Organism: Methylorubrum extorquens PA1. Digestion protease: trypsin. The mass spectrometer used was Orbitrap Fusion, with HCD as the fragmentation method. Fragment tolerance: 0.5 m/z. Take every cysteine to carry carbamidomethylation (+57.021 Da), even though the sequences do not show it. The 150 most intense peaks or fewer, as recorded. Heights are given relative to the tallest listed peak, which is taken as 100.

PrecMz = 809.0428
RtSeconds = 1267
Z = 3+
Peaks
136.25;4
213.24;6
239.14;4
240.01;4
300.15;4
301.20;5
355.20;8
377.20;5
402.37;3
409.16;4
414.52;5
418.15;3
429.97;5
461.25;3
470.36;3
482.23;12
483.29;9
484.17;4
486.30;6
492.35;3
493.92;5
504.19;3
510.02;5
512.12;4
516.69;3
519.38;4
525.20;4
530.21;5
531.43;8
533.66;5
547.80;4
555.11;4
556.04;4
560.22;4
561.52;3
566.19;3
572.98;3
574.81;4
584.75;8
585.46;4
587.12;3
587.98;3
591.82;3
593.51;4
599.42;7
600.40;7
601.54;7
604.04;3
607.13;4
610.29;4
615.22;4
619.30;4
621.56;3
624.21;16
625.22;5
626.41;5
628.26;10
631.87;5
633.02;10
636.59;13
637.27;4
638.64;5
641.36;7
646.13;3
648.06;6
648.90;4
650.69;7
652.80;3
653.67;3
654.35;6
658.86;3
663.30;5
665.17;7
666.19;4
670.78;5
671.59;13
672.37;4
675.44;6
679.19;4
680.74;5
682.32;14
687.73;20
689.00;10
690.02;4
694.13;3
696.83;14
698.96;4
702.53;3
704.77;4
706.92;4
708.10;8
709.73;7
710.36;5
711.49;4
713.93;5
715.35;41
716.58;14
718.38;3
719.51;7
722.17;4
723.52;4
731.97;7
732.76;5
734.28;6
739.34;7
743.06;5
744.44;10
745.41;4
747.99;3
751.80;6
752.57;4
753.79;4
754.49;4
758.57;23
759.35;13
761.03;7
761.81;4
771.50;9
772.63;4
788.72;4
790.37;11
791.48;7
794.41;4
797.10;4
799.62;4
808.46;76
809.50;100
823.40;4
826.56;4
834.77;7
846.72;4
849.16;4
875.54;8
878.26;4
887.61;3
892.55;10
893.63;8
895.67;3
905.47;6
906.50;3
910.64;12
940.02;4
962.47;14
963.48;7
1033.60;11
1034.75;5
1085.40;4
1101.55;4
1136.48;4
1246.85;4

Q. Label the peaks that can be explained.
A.
- y2 +GH, 213.24
- y6, 600.40
- y7 +A, 671.59
- y9 +FS, 905.47
- y10 +G, 962.47
- y11 +A, 1033.60
- y21^2, 1085.40
- b8, 910.64
- b11^2 +PEQ, 633.02
- b12^2 +Q, 696.83
- b15^2 +AGF, 834.77
- b16^2 +S, 878.26
- y9-H2O, 887.61
- y13-H2O^2, 636.59
- b11-H2O^2, 624.21
- y8 or y15^2, 758.57
- y9 isotope, 906.50
- y10 isotope, 963.48
- y11 isotope, 1034.75

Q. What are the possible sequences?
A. QKHQTEASPEQQAGFSAAQTSGH, probability 99%

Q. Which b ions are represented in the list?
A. b8, b11, b12, b15 and b16.

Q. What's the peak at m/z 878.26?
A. m/z 878.26 = b16^2; the first 16 residues (QKHQTEASPEQQAGFS), charge 2+.

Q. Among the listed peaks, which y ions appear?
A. y2, y6, y7, y9, y10, y11 and y21.

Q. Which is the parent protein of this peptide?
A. DUF1244 domain-containing protein (KEC54_15450, A0AAX3W9R0), residues 84 to 106.